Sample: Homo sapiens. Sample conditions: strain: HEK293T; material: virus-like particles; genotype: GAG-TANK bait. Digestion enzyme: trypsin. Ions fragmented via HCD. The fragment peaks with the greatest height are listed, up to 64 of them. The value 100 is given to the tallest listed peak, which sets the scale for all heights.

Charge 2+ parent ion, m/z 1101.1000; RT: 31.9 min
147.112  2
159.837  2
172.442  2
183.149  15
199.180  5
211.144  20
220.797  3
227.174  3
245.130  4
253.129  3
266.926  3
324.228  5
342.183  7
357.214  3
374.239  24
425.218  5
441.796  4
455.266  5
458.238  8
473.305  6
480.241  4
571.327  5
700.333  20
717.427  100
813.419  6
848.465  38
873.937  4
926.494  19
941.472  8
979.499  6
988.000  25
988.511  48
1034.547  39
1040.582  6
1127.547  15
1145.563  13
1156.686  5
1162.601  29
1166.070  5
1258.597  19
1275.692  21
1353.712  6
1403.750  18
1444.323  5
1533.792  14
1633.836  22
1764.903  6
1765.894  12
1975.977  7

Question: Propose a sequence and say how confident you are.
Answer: LLPLMTEQLQWMPFVNIK [0.99]

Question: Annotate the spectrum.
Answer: 717.427: y6, 1034.547: y8, 848.465: y7, 1162.601: y9, 988.000: y16²⁺, 374.239: y3, 1633.836: y13, 1275.692: y10, 211.144: int. LP, 700.333: int. PLMTEQ, 926.494: b8, 1403.750: y11, 183.149: int. LP-CO, 1145.563: y9-NH3, 1765.894: y14 isotope, 458.238: int. PFVN, 342.183: int. PLM, 473.305: y4, 979.499: y16-NH3²⁺, 1353.712: b11, 1764.903: y14, 199.180: a2, 324.228: b3, 455.266: int. LPLM, 873.937: y14-H2O²⁺, 245.130: int. LM, 227.174: b2, 357.214: y3-NH3, 147.112: y1

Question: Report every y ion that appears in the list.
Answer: y1, y3, y4, y6, y7, y8, y9, y10, y11, y13, y14 and y16.

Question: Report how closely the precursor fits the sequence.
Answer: The theoretical value, m/z 1101.0967, yields a relative error of +3.0 ppm.